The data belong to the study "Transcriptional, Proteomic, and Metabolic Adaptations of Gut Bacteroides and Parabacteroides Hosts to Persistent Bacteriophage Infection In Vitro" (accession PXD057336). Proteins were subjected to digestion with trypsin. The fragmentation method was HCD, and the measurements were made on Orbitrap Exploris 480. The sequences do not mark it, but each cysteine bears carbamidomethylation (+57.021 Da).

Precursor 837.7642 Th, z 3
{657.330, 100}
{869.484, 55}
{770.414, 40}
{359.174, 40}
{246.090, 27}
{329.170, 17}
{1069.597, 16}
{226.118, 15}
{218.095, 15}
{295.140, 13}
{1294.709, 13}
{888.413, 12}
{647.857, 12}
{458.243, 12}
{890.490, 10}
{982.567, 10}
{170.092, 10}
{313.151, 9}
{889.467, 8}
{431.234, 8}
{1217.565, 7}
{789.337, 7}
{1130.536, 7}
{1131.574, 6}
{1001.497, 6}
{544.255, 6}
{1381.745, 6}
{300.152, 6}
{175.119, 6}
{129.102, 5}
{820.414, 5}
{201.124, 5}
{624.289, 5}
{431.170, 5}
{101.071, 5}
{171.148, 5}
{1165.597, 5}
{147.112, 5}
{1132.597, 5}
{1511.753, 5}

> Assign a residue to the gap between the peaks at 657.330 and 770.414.
The distance between the peaks is 113.084, which fits the residue mass of leucine or isoleucine (L/I), 113.084.

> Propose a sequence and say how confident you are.
NMIVTDDVIESPQSIVIPEAANR
Probability correct: 99%
Lower-ranked matches: -

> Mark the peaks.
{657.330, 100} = y6
{869.484, 55} = y8
{770.414, 40} = y7
{359.174, 40} = b3
{246.090, 27} = b2
{329.170, 17} = y6 2+
{1069.597, 16} = y10
{226.118, 15} = int(PQ)
{218.095, 15} = a2
{295.140, 13} = int(SPQ-H2O)
{1294.709, 13} = y12
{888.413, 12} = b8
{647.857, 12} = y12 2+
{458.243, 12} = b4
{890.490, 10} = ?
{982.567, 10} = y9
{170.092, 10} = ?
{313.151, 9} = int(SPQ)
{889.467, 8} = ?
{431.234, 8} = y4
{1217.565, 7} = b11
{789.337, 7} = b7
{1130.536, 7} = b10
{1131.574, 6} = ?
{1001.497, 6} = b9
{544.255, 6} = ?
{1381.745, 6} = y13
{300.152, 6} = ?
{175.119, 6} = y1
{129.102, 5} = ?
{820.414, 5} = ?
{201.124, 5} = int(VT)
{624.289, 5} = ?
{431.170, 5} = ?
{101.071, 5} = imm. Q
{171.148, 5} = ?
{1165.597, 5} = ?
{147.112, 5} = ?
{1132.597, 5} = ?
{1511.753, 5} = ?

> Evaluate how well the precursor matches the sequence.
Taking 837.7635 as the calculated m/z, the error equals +0.8 ppm.